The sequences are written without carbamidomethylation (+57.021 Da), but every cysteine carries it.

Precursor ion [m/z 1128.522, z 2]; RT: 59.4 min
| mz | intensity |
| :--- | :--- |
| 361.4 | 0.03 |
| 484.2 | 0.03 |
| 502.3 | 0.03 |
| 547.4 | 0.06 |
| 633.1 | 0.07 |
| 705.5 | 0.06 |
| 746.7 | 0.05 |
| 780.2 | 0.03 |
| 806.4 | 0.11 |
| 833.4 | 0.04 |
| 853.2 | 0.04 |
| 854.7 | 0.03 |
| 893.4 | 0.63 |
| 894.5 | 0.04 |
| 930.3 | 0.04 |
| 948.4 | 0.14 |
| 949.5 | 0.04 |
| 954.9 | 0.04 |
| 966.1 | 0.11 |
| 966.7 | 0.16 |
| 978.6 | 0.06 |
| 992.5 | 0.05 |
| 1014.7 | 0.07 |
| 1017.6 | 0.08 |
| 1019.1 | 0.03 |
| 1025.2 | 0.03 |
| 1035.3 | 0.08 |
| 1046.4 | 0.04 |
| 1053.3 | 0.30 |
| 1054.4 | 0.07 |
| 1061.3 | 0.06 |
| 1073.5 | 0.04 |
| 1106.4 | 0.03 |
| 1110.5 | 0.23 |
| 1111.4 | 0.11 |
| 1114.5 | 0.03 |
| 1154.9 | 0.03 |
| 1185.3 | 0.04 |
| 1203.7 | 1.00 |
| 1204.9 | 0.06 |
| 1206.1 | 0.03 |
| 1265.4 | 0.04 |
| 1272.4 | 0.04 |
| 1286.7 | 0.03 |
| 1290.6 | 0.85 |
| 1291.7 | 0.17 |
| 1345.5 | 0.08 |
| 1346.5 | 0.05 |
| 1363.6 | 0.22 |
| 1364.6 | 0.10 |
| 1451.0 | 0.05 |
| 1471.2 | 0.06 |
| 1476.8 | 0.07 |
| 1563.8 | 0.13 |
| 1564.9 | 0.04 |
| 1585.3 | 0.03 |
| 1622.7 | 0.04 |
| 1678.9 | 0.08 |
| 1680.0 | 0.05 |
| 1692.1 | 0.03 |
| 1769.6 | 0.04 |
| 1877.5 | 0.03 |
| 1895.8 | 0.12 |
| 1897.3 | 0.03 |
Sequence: LDWYDSWSPNVSTGTWSVR 0.99
Elemental formula: C103H142N26O32 | Share of listed intensity explained: 73% | Neutral mass: 2255.029 Da
Matched peaks:
361.4: y3+
547.4: y4+
705.5: y6+
806.4: y7+
893.4: y8+
992.5: y9+
1203.7: y11+
1290.6: y12+
1476.8: y13+
1563.8: y14+
1678.9: y15+
1014.7: y17++
780.2: b6+
966.7: b7+
1053.3: b8+
1363.6: b11+
1895.8: b16+
948.4: b7-H2O+
1035.3: b8-H2O+
1345.5: b11-H2O+
894.5: y8+ isotope
949.5: b7-H2O+ isotope
1054.4: b8+ isotope
1204.9: y11+ isotope
1291.7: y12+ isotope
1364.6: b11+ isotope
1564.9: y14+ isotope
1680.0: y15+ isotope

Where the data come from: Organism: Verticillium longisporum. Sample details: strain: Vl43; material: culture supernatant (exoproteome); medium: simulated xylem medium; time: 4 days in test medium after 4 days pre-culture. Protein digestion was performed with trypsin. For these measurements the instrument was LTQ Orbitrap Velos and fragmentation was done by CID. Expect fragment mass errors of up to 0.5 m/z.